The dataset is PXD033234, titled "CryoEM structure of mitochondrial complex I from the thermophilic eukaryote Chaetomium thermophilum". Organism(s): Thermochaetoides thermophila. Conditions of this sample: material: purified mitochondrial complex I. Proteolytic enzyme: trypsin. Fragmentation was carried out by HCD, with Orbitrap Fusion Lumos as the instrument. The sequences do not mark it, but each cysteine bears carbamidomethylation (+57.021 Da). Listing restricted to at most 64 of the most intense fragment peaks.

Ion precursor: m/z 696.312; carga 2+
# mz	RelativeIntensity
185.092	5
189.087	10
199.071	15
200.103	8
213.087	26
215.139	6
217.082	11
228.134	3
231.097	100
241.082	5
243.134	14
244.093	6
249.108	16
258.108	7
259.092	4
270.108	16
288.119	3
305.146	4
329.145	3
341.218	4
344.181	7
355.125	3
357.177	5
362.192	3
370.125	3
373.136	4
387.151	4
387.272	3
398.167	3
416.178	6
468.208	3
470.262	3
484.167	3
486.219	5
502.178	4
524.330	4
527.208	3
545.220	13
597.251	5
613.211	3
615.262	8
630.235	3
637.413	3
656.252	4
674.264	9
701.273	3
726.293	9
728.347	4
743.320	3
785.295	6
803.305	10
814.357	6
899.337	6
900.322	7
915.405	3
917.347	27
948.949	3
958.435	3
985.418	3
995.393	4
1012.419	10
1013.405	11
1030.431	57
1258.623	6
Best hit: DTAQEEENLIET
Est. probability: 0.99
Modifications: none
Formula: C56H90N14O27
Share of listed intensity explained: 79%
Bond coverage: 9 of 11
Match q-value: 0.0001
Protein match: Vacuolar proton pump subunit B (CTHT_0005300, G0RY39)
Organism: Chaetomium thermophilum
Neutral mass: 1390.609 Da
Annotated peaks: 189.087: a2 | 199.071: b2-18 | 200.103: AQ internal | 215.139: IE-28 internal | 217.082: b2 | 228.134: NL internal | 231.097: y2-18 | 241.082: EE-18 internal | 243.134: IE internal | 244.093: EN internal | 249.108: y2 | 258.108: QE internal | 259.092: EE internal | 270.108: b3-18 | 288.119: b3 | 329.145: AQE internal | 341.218: NLI internal | 344.181: y3-18 | 355.125: EEN-18 internal | 357.177: ENL internal | 362.192: y3 | 373.136: EEN internal | 387.151: QEE internal | 398.167: b4-18 | 416.178: b4 | 470.262: ENLI internal | 486.219: EENL internal | 502.178: EEEN internal | 527.208: b5-18 | 545.220: b5 | 656.252: b6-18 | 674.264: b6 | 785.295: b7-18 | 803.305: b7 | 899.337: b8-18 | 900.322: b8-17 | 917.347: b8 | 958.435: y8-18 | 1012.419: b9-18 | 1013.405: b9-17 | 1030.431: b9